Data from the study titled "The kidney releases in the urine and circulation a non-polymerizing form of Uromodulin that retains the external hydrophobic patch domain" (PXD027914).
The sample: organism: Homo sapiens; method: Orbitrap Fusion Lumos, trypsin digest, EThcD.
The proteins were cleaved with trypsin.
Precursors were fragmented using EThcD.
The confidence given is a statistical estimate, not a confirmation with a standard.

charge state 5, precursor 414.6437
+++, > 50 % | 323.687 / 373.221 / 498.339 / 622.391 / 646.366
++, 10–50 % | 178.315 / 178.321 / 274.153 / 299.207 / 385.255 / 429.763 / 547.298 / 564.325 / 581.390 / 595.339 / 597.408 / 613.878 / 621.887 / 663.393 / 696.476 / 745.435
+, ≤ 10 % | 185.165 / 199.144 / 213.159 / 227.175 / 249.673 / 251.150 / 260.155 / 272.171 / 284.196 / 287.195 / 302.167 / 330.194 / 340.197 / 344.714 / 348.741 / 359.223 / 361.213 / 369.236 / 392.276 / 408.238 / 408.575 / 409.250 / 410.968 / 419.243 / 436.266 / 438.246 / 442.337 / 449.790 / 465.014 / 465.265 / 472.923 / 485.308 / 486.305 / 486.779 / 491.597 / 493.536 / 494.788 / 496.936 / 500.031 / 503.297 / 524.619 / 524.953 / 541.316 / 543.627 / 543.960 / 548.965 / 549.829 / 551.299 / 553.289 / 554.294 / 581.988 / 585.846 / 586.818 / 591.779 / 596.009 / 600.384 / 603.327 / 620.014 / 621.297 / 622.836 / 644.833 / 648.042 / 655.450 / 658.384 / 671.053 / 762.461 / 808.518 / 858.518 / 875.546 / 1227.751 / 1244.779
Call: VLLVGVGKDAELGDRPFRK
Certainty: 90%
PTMs: none | Formula: C93H157N27O26 | Theoretical neutral mass: 2068.1793 Da | Error: +1.4 ppm | Share of listed intensity explained: 11% | Bonds covered: 12 of 18 | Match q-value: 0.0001 | Measured neutral mass: 2068.182 Da
Assignments:
185.165: a2
213.159: b2
287.195: z2
330.194: y8^3+
392.276: c8^2+
438.246: y7^2+
442.337: c4
449.790: c9^2+
485.308: c10^2+
486.779: z8^2+
491.597: z13^3+
494.788: y8^2+
496.936: y13^3+
524.619: z14^3+
524.953: z14^3+ isotope
541.316: b11^2+
543.627: z15^3+
548.965: y15^3+
549.829: c11^2+
551.299: z9^2+
581.988: y16^3+
586.818: z10^2+
595.339: c17^3+
655.450: c7
Probable second peptide in the scan: HIPAQVVLIPR, charge 3, m/z 414.93; its peaks: b2 251.150, y2 272.171, y3 385.255, b4 419.243, y4 498.339, b5 547.298, y5 597.408, b6 646.366, y6 696.476, b7 745.435, b8 858.518